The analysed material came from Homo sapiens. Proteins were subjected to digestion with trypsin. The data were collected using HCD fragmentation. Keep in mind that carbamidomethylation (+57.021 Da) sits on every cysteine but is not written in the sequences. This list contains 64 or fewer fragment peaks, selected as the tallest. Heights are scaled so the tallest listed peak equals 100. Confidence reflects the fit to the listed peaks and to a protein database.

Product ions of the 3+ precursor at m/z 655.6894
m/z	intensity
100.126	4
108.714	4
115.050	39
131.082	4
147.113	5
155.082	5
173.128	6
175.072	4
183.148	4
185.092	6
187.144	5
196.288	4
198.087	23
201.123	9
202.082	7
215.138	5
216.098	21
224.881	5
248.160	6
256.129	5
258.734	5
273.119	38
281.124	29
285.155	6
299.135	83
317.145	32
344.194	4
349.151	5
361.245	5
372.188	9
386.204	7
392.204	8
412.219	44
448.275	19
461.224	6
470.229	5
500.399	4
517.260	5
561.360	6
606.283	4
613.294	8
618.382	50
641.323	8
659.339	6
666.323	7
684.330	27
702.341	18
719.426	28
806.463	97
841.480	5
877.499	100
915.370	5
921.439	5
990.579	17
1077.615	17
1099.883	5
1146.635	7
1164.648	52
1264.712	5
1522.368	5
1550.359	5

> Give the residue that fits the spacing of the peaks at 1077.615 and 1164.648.
The match is serine (S): gap 87.033, residue mass 87.032.

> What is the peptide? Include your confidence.
(+43.01)-ATTLSNAVSSLASTGLSLTK
ID confidence: very high, 99%

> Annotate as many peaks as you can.
b1: 115.050
y1: 147.113
internal-LS-CO: 173.128
internal-SS: 175.072
internal-TL-CO: 187.144
b2-H2O: 198.087
internal-LS: 201.123
internal-SN: 202.082
internal-TL: 215.138
b2: 216.098
y2: 248.160
internal-SNA: 273.119
internal-NAV: 285.155
b3-H2O: 299.135
b3: 317.145
y3: 361.245
internal-SNAV: 372.188
internal-LSNA: 386.204
b4-H2O: 412.219
y4: 448.275
b5: 517.260
y5: 561.360
b6-H2O: 613.294
y6: 618.382
b7-H2O: 684.330
b7: 702.341
y7: 719.426
y8: 806.463
y9: 877.499
y10: 990.579
y11: 1077.615
y12-H2O: 1146.635
y12: 1164.648

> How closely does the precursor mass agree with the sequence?
We calculate m/z 655.6881, so the error is +1.9 ppm.

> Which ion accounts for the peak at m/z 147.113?
At m/z 147.113: y1, corresponding to the last residue (K), charge 1+.

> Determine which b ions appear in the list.
b1, b2, b3, b5 and b7.

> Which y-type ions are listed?
y1, y2, y3, y4, y5, y6, y7, y8, y9, y10, y11 and y12.